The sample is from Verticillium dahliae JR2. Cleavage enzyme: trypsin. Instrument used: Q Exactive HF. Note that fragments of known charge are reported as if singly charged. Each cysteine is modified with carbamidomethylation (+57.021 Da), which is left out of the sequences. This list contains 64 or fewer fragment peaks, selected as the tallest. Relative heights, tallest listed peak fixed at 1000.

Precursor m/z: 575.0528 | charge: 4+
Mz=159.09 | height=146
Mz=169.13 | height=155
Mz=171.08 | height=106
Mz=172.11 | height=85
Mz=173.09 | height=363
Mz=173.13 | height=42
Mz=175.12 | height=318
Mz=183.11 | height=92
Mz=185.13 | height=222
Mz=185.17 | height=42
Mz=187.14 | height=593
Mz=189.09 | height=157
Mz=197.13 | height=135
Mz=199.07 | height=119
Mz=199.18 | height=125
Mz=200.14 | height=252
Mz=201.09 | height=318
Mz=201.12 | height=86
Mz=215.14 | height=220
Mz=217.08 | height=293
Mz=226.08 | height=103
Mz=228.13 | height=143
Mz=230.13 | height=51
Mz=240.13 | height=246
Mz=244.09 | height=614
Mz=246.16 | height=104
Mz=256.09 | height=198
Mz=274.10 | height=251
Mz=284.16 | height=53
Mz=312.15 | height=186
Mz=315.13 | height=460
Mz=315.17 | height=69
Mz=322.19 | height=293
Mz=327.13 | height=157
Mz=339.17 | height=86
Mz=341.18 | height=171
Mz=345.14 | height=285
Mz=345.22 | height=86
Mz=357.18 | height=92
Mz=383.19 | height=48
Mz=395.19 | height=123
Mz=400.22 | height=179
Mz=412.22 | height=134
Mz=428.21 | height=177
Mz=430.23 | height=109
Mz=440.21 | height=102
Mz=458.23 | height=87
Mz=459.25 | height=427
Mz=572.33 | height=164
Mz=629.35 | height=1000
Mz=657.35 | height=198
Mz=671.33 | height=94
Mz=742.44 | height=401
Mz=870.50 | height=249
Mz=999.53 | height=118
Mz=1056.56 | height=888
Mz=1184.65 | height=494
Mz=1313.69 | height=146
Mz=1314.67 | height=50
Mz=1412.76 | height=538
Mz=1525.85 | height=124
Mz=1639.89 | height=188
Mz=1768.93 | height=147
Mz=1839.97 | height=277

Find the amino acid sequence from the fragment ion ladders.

The precursor ion at m/z 575.0528 carries charge 4+, so its neutral mass is 2296.182 Da.

Start at 19.018 (water plus a proton) and follow the y series from the C-terminus:
y1 175.12: +156.10 = R
y2 322.19: +147.07 = F
y3 459.25: +137.06 = H
y4 572.33: +113.08 = L/I
y5 629.35: +57.02 = G
y6 742.44: +113.09 = L/I
y7 870.50: +128.06 = Q
y8 999.53: +129.03 = E
y9 1056.56: +57.03 = G
y10 1184.65: +128.09 = K
y11 1313.69: +129.04 = E
y12 1412.76: +99.07 = V
y13 1525.85: +113.09 = L/I
y14 1639.89: +114.04 = N
y15 1768.93: +129.04 = E
y16 1839.97: +71.04 = A
From the last y ion to the intact peptide (MH+): 457.22 = a stretch that the mass alone does not identify

The b ladder begins at 1.007 (a proton) and is read from the N-terminus:
b 244.09: +243.08 = a gap consistent with D + Q, or E + N, or G + W
b 345.14: +101.05 = T
b 458.23: +113.09 = L/I

Reading, N- to C-terminus: [243.08 Da]TLAENLVEKGEQLGLHFR (unresolved stretches are given as masses). L is written for L/I.

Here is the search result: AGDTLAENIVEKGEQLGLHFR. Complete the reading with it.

The gap of 243.08 is AGD, calculated 243.086.
The peptide's calculated mass is 2296.181 Da.

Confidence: confident
Peak labels: 629.35 (y5), 1056.56 (y9), 244.09 (b3), 187.14 (internal TL-CO), 1412.76 (y12), 1184.65 (y10), 315.13 (internal AEN), 459.25 (y3), 742.44 (y6), 173.09 (internal AE-CO), 175.12 (y1), 201.09 (internal AE), 217.08 (internal DT), 322.19 (y2), 345.14 (b4), 1839.97 (y16), 200.14 (internal NI-CO), 274.10 (internal GDT), 870.50 (y7), 185.13 (internal LA), 215.14 (internal TL), 657.35 (y11^2+), 256.09 (internal GDT-H2O), 1639.89 (y14), 428.21 (internal LAEN), 572.33 (y4), 189.09 (internal DT-CO), 327.13 (b4-H2O), 1768.93 (y15), 1313.69 (y11), 228.13 (internal NI), 197.13 (internal TL-H2O), 1525.85 (y13), 199.07 (internal DT-H2O), 999.53 (y8), 430.23 (a5), 226.08 (b3-H2O), 440.21 (b5-H2O), 357.18 (internal ENI), 458.23 (b5), 339.17 (internal ENI-H2O), 230.13 (y3^2+)